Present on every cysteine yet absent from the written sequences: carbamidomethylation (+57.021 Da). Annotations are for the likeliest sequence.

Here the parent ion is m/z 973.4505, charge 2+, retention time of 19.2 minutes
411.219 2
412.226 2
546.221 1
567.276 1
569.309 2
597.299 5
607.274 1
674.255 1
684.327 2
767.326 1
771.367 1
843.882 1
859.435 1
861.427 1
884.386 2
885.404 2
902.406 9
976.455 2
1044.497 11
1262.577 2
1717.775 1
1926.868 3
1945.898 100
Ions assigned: y5 (607.274); y10 (1044.497); y12 (1262.577); b4 (411.219); b5 (597.299); b6 (684.327); b7 (771.367); b8 (902.406); y16-H2O (1717.775); b8-H2O (884.386); a5 (569.309); prec (1945.898)
Suggested sequence: PIAEWSSMPSGPVAEEMK
Probability correct: 0.90
Not ruled out: n/a
Elemental formula: C85H132N20O28S2 | Calculated monoisotopic mass: 1944.8961 Da | Precursor mass error: -5.0 ppm | Share of listed intensity explained: 89% | Bonds covered: 6 of 17 | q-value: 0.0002 | Protein: Redoxin domain protein (Amuc_0378, B2UNA5) | Taxon: Akkermansia muciniphila | Precursor neutral mass: 1944.886 Da

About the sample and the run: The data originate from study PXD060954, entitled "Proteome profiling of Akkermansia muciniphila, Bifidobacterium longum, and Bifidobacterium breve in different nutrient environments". The sample is from Akkermansia muciniphila ATCC BAA-835. Recorded for this sample: strain: ATCC BAA-835; treatment: monoculture; medium: BHI base medium; material: cell pellet; time: 24 h. Cleavage enzyme: trypsin. Analysis was carried out on timsTOF Pro.